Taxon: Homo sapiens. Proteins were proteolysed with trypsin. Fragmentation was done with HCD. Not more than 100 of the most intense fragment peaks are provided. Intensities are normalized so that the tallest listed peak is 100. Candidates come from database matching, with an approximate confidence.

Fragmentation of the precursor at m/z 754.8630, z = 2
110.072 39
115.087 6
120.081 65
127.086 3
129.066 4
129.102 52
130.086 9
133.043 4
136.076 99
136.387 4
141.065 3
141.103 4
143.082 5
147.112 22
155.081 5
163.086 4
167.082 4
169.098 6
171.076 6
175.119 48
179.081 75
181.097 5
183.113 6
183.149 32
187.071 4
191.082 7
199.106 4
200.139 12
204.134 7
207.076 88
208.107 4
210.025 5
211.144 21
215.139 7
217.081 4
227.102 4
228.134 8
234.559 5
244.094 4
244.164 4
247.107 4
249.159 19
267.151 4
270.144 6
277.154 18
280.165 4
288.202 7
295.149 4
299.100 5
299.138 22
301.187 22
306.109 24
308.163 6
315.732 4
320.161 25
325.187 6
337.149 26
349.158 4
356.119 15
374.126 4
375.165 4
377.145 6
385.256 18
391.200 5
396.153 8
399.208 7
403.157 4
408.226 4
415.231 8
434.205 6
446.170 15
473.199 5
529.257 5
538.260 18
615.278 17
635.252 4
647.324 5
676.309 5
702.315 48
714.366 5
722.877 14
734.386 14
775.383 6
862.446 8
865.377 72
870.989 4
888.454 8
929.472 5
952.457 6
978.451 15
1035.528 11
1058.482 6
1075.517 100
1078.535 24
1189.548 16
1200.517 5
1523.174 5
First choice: [+43.0058]-YLNPLYSSESHR
Match probability: 0.99
Elemental formula: C66H97N19O22 | Mass error: +3.9 ppm | From protein: Phosphatidylinositol-3,5-bisphosphate 3-phosphatase MTMR6 (MTMR6, Q9Y217) | Location: 468-479 | Measured neutral mass: 1507.711 Da | Stretches of unproven order: S8-E9, S10-H11
What each peak is:
m/z 1075.52: y9
m/z 136.08: imm Y
m/z 207.08: b1
m/z 179.08: a1
m/z 865.38: y7
m/z 175.12: y1
m/z 702.32: y6
m/z 110.07: imm H
m/z 183.15: int PL-CO
m/z 320.16: b2
m/z 211.14: int PL
m/z 249.16: int LY-CO
m/z 277.15: int LY
m/z 538.26: y9++
m/z 615.28: y5
m/z 1189.55: y10
m/z 978.45: y8
m/z 200.14: int LN-CO
m/z 228.13: int LN
m/z 399.21: y3
m/z 325.19: int LNP
m/z 1058.48: y9-NH3
m/z 434.21: b3
m/z 529.26: y9-H2O++
m/z 295.15: y2-NH3
m/z 217.08: int SE